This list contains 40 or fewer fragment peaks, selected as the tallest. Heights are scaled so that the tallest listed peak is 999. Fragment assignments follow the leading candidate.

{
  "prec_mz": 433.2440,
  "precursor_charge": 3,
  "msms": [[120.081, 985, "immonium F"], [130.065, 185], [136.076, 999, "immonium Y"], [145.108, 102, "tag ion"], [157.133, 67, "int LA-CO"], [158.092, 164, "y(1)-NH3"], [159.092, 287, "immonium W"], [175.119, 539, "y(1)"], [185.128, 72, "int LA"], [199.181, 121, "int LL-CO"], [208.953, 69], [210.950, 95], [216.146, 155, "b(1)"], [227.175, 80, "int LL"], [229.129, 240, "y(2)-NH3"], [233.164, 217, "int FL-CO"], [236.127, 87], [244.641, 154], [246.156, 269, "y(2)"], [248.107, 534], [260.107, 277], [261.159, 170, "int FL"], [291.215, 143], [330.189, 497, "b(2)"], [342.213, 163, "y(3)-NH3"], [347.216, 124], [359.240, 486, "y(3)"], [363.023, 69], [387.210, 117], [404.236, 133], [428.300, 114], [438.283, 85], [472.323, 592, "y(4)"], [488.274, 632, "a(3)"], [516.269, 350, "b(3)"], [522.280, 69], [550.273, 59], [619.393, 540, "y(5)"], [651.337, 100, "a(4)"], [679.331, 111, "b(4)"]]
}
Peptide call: (itraq4)-ANWYFLLAR [0.99]
PTMs: an iTRAQ 4-plex tag on the N-terminus
Formula: C61[13C]3H92N15[15N]O13
Error: +0.1 ppm
Cleavages seen: 8 of 8
Protein match: Medium-chain specific acyl-CoA dehydrogenase, mitochondrial (Acadm, P45952)
Location: 198-206
Stretches of unproven order: none

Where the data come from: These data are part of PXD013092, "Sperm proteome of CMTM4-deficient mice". The analysed material came from Mus musculus. Recorded for this sample: material: sperm; itraq mix: Cmtm4 knockout and wild type. The digestion used trypsin. Instrument = Q Exactive.